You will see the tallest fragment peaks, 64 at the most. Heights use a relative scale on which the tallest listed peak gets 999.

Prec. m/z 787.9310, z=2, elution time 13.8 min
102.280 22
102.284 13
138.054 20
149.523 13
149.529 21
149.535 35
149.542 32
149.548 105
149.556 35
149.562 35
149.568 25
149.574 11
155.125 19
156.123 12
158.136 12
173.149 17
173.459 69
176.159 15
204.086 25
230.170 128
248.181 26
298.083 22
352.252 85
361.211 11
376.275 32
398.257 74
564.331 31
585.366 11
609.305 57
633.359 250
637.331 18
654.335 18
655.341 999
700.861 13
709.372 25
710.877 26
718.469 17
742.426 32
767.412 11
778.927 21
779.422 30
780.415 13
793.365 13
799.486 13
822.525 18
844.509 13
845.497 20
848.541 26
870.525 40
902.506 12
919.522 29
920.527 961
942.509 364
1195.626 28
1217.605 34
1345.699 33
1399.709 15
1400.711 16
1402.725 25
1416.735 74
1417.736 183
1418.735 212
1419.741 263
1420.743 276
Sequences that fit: not identified
Measured neutral mass: 1573.847 Da

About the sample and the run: The sample derives from Homo sapiens. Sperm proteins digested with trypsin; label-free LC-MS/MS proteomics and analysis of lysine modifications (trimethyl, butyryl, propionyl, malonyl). The sample: material: sperm from semen; clinical group: normal. The digesting enzyme was trypsin. Spectra were acquired by HCD fragmentation; the instrument was Orbitrap Fusion.